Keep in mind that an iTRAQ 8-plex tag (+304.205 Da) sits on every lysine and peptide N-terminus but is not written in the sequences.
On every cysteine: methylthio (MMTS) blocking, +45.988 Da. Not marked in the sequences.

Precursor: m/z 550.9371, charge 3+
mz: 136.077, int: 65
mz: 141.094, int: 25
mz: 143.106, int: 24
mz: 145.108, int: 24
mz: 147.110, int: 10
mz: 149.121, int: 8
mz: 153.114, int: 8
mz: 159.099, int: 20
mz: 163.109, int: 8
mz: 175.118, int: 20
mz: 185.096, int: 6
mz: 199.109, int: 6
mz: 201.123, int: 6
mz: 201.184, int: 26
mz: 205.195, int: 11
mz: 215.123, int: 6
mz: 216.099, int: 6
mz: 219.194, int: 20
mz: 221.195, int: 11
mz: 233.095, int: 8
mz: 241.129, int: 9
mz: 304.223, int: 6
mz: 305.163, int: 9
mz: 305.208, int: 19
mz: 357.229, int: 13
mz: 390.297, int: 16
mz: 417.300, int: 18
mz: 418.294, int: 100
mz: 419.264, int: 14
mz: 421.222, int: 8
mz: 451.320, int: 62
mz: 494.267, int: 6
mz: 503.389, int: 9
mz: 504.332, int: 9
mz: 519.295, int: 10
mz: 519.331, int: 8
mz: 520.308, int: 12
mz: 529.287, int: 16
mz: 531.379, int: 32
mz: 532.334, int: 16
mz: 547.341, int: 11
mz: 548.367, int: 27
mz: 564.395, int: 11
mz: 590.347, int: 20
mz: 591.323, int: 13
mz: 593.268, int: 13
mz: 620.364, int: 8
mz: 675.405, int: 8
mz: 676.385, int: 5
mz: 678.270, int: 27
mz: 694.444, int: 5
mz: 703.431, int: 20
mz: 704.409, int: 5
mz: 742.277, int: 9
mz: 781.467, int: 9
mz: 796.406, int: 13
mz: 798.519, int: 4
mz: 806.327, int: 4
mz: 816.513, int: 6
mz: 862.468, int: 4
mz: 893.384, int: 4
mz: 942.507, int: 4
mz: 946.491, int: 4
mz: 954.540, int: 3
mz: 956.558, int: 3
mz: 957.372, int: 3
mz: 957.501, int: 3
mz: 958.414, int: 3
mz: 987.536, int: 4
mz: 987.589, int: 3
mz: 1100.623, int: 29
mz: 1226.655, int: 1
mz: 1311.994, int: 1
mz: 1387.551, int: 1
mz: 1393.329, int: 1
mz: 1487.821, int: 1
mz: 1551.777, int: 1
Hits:
1) ILYSQCGDVM[Oxidation]R - 0.99
Mods: oxidation on M10 | Elemental formula: C62[13C]7H115N18[15N]O21S3 | Error: +0.8 ppm | Bond coverage: 8 of 10 | Measured neutral mass: 1649.789 Da
Explained peaks: 418.294 (b1), 136.077 (imm Y), 531.379 (b2), 678.270 (y6-CH4SO), 175.118 (y1), 390.297 (a1), 593.268 (y5), 503.389 (a2), 742.277 (y6), 781.467 (b4), 421.222 (y3), 694.444 (b3), 806.327 (y7-CH4SO), 957.372 (y8)

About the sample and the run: Species of origin: Homo sapiens. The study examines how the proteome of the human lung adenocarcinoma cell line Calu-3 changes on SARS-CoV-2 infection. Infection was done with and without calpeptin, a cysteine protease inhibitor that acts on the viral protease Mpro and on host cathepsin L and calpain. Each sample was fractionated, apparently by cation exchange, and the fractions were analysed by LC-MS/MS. Conditions of this sample: strain: Calu-3; material: cells. Digestion: trypsin. Acquired on TripleTOF 5600.